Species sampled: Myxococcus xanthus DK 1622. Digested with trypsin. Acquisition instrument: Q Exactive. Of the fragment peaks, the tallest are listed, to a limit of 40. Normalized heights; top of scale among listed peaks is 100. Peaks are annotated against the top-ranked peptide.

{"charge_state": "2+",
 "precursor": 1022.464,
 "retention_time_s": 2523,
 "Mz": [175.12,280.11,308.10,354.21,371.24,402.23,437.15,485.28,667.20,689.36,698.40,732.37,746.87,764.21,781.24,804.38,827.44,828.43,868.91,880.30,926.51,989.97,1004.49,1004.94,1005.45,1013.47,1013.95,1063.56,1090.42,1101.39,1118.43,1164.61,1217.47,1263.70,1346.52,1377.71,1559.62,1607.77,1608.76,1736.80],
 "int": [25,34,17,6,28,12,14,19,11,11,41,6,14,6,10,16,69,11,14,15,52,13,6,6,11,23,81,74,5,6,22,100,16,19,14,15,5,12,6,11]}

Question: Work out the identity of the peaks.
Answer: 175.12 = y1 | 371.24 = y3 | 485.28 = y4 | 698.40 = y7 | 827.44 = y8 | 926.51 = y9 | 1063.56 = y10 | 1164.61 = y11 | 1263.70 = y12 | 1377.71 = y13 | 689.36 = y13²⁺ | 746.87 = y14²⁺ | 1607.77 = y15 | 804.38 = y15²⁺ | 1736.80 = y16 | 868.91 = y16²⁺ | 308.10 = b2 | 437.15 = b3 | 667.20 = b5 | 781.24 = b6 | 880.30 = b7 | 1118.43 = b9 | 1217.47 = b10 | 1346.52 = b11 | 1559.62 = b14 | 354.21 = y3-NH3 | 764.21 = b6-NH3 | 1101.39 = b9-NH3 | 280.11 = a2 | 1090.42 = a9 | 1013.47 = precursor-H2O²⁺ | 1013.95 = precursor-NH3²⁺

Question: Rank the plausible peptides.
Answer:
1) C[Carbamidomethyl]FEDDNVTHVEGGVNPVR (99%)

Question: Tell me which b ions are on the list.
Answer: b2, b3, b5, b6, b7, b9, b10, b11 and b14.

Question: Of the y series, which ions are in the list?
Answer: y1, y3, y4, y7, y8, y9, y10, y11, y12, y13, y14, y15 and y16.